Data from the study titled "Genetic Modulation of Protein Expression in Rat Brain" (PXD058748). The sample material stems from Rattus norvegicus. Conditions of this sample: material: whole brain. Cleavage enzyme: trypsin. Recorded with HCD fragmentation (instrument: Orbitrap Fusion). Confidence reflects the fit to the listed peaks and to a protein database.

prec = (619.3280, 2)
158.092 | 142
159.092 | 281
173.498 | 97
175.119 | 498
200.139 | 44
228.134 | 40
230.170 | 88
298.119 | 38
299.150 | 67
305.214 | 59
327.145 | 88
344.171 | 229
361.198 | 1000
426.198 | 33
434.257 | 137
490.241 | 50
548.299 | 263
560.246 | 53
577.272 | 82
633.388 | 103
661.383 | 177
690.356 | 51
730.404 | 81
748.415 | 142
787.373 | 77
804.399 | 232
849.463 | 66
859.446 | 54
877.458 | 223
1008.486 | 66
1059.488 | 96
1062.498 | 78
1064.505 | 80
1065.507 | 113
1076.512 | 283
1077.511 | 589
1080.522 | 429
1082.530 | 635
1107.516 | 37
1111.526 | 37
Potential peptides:
1) [TMTpro]-ENISEWR	very high
Formula: C48[13C]7H85N13[15N]2O17
Precursor mass error: -0.7 ppm
Matched intensity: 59%
Measured neutral mass: 1236.641 Da
Order taken from the database: none
What each peak is: 158.092 (y1-NH3), 159.092 (W immonium), 175.119 (y1), 200.139 (NI-CO internal), 228.134 (NI internal), 305.214 (whole tag), 344.171 (y2-NH3), 361.198 (y2), 434.257 (b1), 490.241 (y3), 548.299 (b2), 560.246 (y4-NH3), 577.272 (y4), 633.388 (a3), 661.383 (b3), 690.356 (y5), 730.404 (b4-H2O), 748.415 (b4), 787.373 (y6-NH3), 804.399 (y6), 849.463 (a5), 859.446 (b5-H2O), 877.458 (b5)